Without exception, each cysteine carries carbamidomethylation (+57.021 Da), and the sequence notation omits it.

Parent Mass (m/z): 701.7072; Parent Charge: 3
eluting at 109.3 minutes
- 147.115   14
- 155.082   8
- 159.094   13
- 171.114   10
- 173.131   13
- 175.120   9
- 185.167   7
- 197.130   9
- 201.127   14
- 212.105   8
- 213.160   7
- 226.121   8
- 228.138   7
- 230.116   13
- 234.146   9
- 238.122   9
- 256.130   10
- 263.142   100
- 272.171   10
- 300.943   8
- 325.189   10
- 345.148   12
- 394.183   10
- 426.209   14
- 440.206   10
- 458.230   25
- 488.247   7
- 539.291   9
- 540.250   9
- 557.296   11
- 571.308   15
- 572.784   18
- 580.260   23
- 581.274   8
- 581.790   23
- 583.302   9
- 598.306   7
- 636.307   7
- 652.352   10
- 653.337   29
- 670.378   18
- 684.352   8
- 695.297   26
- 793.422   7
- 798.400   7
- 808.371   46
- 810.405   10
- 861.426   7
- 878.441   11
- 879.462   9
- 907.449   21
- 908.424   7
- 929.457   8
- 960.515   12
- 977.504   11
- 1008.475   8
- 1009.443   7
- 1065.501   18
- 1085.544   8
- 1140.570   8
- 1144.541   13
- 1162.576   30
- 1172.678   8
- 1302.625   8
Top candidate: ISEQIVIGTPGTVLDWCSK (prob. 99%)
Modifications: only the fixed ones
Chemical formula: C93H151N23O30S
Precursor error: +13.3 ppm
Cleavages seen: 14 of 18
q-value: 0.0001
Residues the ladder does not order: I1-S2, E3-Q4, I7-T9
Fragment annotation:
808.371 → y6
1162.576 → y10
695.297 → y5
458.230 → b4
580.260 → y4
581.790 → y10^2
907.449 → y7
670.378 → b6
572.784 → y10-18^2
1065.501 → y9
571.308 → b5
147.115 → y1
201.127 → b2
1144.541 → y10-18
173.131 → a2
159.094 → immonium W
878.441 → y16-18^2
440.206 → b4-18
394.183 → y3
171.114 → IG internal
256.130 → GTP internal
238.122 → GTP-18 internal
234.146 → y2
1302.625 → y12-18
155.082 → PG internal
1008.475 → y8
185.167 → IV-28 internal
213.160 → IV internal

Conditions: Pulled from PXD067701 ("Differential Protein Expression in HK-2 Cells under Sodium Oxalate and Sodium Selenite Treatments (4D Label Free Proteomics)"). The sample material stems from Homo sapiens. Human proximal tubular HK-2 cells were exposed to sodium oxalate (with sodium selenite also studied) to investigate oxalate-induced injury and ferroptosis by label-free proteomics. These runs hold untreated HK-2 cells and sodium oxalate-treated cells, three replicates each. Sample conditions: strain: HK-2; material: cells; treatment: sodium oxalate. Enzyme used for proteolysis: trypsin. Spectra were acquired by HCD fragmentation; the instrument was Q Exactive.